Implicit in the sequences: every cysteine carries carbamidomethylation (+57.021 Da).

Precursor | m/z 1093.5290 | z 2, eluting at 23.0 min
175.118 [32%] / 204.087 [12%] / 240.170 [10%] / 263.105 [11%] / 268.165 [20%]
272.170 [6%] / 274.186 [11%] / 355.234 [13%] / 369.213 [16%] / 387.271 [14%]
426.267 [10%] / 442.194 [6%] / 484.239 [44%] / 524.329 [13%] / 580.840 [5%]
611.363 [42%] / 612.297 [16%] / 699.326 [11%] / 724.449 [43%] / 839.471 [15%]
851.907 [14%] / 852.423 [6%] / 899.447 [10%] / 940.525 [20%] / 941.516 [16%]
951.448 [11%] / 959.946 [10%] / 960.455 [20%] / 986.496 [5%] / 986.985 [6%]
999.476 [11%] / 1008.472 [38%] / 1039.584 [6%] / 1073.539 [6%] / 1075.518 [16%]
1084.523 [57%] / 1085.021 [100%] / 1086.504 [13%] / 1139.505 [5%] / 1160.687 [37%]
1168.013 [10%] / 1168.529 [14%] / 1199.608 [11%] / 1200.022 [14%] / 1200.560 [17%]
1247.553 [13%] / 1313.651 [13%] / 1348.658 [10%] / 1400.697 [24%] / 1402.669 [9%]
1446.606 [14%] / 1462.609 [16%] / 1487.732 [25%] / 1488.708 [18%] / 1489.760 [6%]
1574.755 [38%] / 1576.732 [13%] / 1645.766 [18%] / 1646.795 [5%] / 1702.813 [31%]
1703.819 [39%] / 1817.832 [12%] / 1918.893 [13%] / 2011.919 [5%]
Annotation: 175.12: y1, 274.19: y2, 387.27: y3, 524.33: y4, 611.36: y5, 724.45: y6, 839.47: y7, 940.53: y8, 1039.58: y9, 1199.61: y10, 1313.65: y11, 1400.70: y12, 1487.73: y13, 1574.76: y14, 1645.77: y15, 1702.81: y16, 851.91: y16(2+), 1817.83: y17, 1918.89: y18, 959.95: y18(2+), 1008.47: y19(2+), 268.17: b2, 369.21: b3, 484.24: b4, 612.30: b6, 699.33: b7, 1462.61: b14, 2011.92: b19, 951.45: y18-NH3(2+), 999.48: y19-H2O(2+), 240.17: a2, 1084.52: precursor-H2O(2+), 1085.02: precursor-NH3(2+), 442.19: internal PTDGA, 960.46: y18(2+) 13C, 1703.82: y16 13C
ID: [+42.0106]-KPTDGASSSNCVTDISHLVR
Estimated probability: 0.99
Modifications: acetylation on the N-terminus
Calculated monoisotopic mass: 2185.0433 Da
Precursor error: +0.0 ppm
Intensity explained: 72%
Backbone bonds with an ion: 19 of 19
From protein: Nuclear autoantigenic sperm protein (NASP, P49321)
Residues: 698-717
Taxon: Homo sapiens
Neutral mass: 2185.043 Da
Order not fixed by the main ion series: none

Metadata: The analysed material came from Homo sapiens. Experimental condition: run type: fraction series; strain: Jurkat; material: cell lysate; extract: ubiquitinated peptides (COFRADIC enrichment); method: Q Exactive. enzyme=trypsin. The fragments were produced by HCD.